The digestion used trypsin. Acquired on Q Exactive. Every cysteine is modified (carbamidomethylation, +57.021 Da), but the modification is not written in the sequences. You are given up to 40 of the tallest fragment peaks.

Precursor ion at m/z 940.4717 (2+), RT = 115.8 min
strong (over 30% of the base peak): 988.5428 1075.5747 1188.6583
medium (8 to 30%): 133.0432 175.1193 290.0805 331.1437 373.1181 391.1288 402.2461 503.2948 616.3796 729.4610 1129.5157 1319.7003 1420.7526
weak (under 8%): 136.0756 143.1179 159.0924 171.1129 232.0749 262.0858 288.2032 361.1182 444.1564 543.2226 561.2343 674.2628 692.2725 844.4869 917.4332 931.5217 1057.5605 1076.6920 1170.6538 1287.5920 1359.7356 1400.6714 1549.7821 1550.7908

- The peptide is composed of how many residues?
  Number of residues: 17.

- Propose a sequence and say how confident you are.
  1. VACETMLSGSDLLTNLR - probable, 90%

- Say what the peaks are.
  133.0432 (immonium C(cam)), 143.1179 (a_2), 171.1129 (b_2), 175.1193 (y_1), 232.0749 (int(AC)), 262.0858 (int(CE-CO)), 288.2032 (y_2), 290.0805 (int(CE)), 331.1437 (b_3), 361.1182 (int(ACE)), 373.1181 (int(CET-H2O)), 391.1288 (int(CET)), 402.2461 (y_3), 503.2948 (y_4), 543.2226 (b_5-H2O), 561.2343 (b_5), 616.3796 (y_5), 674.2628 (b_6-H2O), 692.2725 (b_6), 729.4610 (y_6), 844.4869 (y_7), 931.5217 (y_8), 988.5428 (y_9), 1057.5605 (y_10-H2O), 1075.5747 (y_10), 1170.6538 (y_11-H2O), 1188.6583 (y_11), 1319.7003 (y_12), 1420.7526 (y_13), 1549.7821 (y_14), 1550.7908 (y_14 isotope)

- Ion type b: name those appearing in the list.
  b2, b3, b5 and b6.

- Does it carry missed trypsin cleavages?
  No missed cleavages.

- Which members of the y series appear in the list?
  y1, y2, y3, y4, y5, y6, y7, y8, y9, y10, y11, y12, y13 and y14.

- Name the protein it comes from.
  Dipeptidyl peptidase 2 (dpp7, A0A8C4DQM6), residues 302 to 318.